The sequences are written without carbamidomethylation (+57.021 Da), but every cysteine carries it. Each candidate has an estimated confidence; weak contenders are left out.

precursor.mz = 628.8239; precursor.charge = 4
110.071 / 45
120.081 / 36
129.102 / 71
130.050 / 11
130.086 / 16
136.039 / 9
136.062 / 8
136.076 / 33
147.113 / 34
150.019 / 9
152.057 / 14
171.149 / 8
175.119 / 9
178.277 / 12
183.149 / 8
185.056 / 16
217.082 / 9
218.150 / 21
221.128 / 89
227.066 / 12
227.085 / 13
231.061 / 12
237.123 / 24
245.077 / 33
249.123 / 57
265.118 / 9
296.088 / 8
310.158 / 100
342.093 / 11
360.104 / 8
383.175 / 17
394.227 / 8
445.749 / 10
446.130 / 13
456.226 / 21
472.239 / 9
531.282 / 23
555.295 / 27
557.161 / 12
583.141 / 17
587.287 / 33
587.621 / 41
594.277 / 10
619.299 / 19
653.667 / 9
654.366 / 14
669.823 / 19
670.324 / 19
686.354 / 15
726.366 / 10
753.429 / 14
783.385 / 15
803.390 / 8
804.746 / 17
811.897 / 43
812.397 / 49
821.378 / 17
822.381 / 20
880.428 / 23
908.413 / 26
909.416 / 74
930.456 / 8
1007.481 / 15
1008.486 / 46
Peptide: TK(bio)VVVHGNLTGGSRNESGFQAK
How sure: fair
Ions assigned:
  110.071 Imm-H
  120.081 Imm-F
  129.102 y(1)-H2O
  130.086 y(1)-NH3
  147.113 y(1)
  218.150 y(2)
  445.749 b(6)^2+
  456.226 b(2)
  531.282 b(8)^2+
  555.295 b(3)
  587.287 y(17)^3+
  587.621 y(17)^3+ 13C
  619.299 y(12)^2+
  654.366 b(4)
  669.823 y(13)^2+
  670.324 y(13)^2+ 13C
  686.354 y(20)^3+
  726.366 y(14)^2+
  753.429 b(5)
  783.385 y(15)^2+
  803.390 y(16)-NH3^2+
  811.897 y(16)^2+
  812.397 y(16)^2+ 13C

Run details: Species: Mus musculus. Peptides were produced with trypsin as the protease. Setup: LTQ Orbitrap, HCD.